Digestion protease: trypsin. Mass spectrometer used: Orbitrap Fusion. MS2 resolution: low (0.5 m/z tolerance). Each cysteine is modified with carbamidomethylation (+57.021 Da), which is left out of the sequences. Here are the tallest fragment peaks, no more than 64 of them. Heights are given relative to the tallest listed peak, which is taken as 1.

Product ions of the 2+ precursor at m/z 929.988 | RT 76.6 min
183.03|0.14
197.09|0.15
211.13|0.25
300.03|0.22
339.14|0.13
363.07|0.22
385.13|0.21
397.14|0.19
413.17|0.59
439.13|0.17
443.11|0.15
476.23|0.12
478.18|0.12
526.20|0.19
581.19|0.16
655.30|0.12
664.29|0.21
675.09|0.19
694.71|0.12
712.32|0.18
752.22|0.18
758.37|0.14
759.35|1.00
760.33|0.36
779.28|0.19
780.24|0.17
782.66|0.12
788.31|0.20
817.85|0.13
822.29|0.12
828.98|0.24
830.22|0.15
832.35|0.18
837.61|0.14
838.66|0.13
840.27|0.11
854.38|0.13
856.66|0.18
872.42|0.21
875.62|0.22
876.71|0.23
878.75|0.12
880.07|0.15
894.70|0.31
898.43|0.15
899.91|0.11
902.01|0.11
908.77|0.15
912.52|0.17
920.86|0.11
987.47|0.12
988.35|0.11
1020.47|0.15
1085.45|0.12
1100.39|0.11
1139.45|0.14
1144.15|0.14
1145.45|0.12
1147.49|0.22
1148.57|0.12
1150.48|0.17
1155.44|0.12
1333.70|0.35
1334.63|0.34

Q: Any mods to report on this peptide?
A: No, there is none to report.

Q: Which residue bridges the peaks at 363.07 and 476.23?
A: Gap 113.16: leucine or isoleucine (L/I), residue mass 113.08.

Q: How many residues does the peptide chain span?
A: Number of residues: 16.

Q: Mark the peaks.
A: 363.07 [y3], 476.23 [y4], 759.35 [y6], 872.42 [y7], 1147.49 [y9], 1333.70 [y11], 828.98 [y14²⁺], 300.03 [b3], 413.17 [b4], 526.20 [b5], 712.32 [b7], 840.27 [b8], 987.47 [b9], 1100.39 [b10], 854.38 [y7-H2O], 822.29 [b8-H2O], 385.13 [a4], 920.86 [parent-H2O²⁺], 760.33 [y6+i], 1148.57 [y9+i], 1334.63 [y11+i]

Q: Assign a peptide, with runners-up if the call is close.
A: SDPLIDAQFLPWLESK
Assignment confidence: 0.99